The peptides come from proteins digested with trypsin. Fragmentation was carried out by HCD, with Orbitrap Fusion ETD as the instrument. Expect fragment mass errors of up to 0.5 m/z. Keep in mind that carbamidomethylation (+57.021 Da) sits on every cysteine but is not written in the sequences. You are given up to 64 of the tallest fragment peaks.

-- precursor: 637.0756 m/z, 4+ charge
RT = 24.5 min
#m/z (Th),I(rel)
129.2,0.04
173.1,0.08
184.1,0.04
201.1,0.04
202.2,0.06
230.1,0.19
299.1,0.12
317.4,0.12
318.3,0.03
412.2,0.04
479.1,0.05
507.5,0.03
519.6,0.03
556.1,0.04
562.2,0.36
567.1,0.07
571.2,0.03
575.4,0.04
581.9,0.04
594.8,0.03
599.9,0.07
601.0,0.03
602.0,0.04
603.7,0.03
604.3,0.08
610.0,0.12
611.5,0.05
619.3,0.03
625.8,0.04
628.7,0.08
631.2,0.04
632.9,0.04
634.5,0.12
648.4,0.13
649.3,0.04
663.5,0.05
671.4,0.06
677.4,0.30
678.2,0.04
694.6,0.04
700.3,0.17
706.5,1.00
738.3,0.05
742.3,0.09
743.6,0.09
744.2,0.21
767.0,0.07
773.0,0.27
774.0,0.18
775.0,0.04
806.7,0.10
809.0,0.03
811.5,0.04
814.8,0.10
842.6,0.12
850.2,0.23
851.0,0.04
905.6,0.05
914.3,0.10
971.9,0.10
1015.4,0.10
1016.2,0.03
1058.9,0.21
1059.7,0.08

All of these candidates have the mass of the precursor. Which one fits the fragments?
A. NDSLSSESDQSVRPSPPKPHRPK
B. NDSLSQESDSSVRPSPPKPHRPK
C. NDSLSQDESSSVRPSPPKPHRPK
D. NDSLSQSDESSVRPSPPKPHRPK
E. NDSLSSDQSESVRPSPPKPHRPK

Best fit: E
Matching b and y ions: 18 for A, 18 for B, 15 for C, 17 for D and 23 for E.

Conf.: 0.99
Peak annotations: 634.5: y5 | 742.3: y13^2+ | 806.7: y14^2+ +E | 850.2: y15^2+ +S | 914.3: y16^2+ +Q | 610.0: y16^3+ | 971.9: y17^2+ +D | 1015.4: y18^2+ +S | 677.4: y18^3+ | 1058.9: y19^2+ +S | 706.5: y19^3+ | 773.0: y21^3+ +SL | 230.1: b2 +ND | 604.3: b6 | 129.2: y1-18 | 842.6: y7-17 | 299.1: b3-18 | 412.2: b4-18 | 202.2: a2